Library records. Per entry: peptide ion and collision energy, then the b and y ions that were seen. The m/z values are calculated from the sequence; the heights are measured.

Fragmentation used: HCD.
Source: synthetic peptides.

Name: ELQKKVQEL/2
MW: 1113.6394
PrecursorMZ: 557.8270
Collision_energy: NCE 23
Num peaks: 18
132.102 7 y1
243.134 78 b2
261.145 20 y2
371.193 30 b3
389.203 22 y3
427.758 33 b7++
436.764 58 y7++
488.271 8 y4
492.280 100 b8++
493.306 60 y8++
499.287 4 b4
616.366 39 y5
627.382 14 b5
726.451 28 b6
744.461 51 y6
854.509 38 b7
872.520 36 y7
983.552 3 b8

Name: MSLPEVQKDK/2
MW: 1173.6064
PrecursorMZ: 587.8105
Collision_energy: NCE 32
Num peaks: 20
147.113 5 y1
219.080 26 b2
262.140 4 y2
332.164 4 b3
373.706 1 y6++
390.235 6 y3
422.232 58 y7++
429.217 1 b4
478.774 16 y8++
518.293 7 y4
522.290 4 y9++
558.259 1 b5
617.362 12 y5
657.328 1 b6
746.404 9 y6
785.386 1 b7
843.457 100 y7
956.541 8 y8
1028.508 1 b9
1043.573 10 y9

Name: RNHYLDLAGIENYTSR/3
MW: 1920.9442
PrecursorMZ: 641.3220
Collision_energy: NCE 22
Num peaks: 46
175.119 1 y1
204.609 1 b3++
262.151 4 y2
271.151 1 b2
286.140 5 b4++
320.656 1 y5++
342.682 9 b5++
363.199 9 y3
385.177 3 y6++
400.196 41 b6++
408.210 4 b3
441.719 7 y7++
456.738 61 b7++
470.230 6 y8++
492.257 82 b8++
505.749 9 y9++
520.767 77 b9++
526.262 9 y4
562.291 4 y10++
571.274 3 b4
577.309 32 b10++
619.804 1 y11++
640.305 31 y5
641.831 100 b11++
676.346 1 y12++
684.358 4 b5
698.852 7 b12++
757.878 1 y13++
769.348 54 y6
780.384 5 b13++
799.385 9 b6
826.407 1 y14++
830.908 3 b14++
874.424 1 b15++
882.432 10 y7
883.429 4 y15++
912.469 7 b7
939.453 50 y8
983.506 7 b8
1010.490 17 y9
1040.527 12 b9
1123.574 3 y10
1153.611 2 b10
1238.601 4 y11
1282.654 1 b11
1351.685 1 y12

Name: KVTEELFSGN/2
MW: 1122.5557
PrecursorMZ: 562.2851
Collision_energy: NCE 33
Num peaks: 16
133.061 100 y1
190.082 39 y2
228.171 5 b2
277.114 28 y3
329.218 5 b3
350.697 1 b6++
424.183 7 y4
424.232 1 b7++
458.261 3 b4
467.748 1 b8++
537.267 3 y5
587.304 9 b5
700.388 21 b6
847.456 10 b7
934.488 4 b8
991.509 4 b9

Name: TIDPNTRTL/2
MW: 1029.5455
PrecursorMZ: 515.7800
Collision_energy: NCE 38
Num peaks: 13
132.102 1 y1
215.139 10 b2
233.150 1 y2
330.166 4 b3
351.201 7 y6++
389.251 2 y3
408.714 1 y7++
490.298 5 y4
604.341 11 y5
701.394 100 y6
798.410 2 b7
816.421 19 y7
929.505 1 y8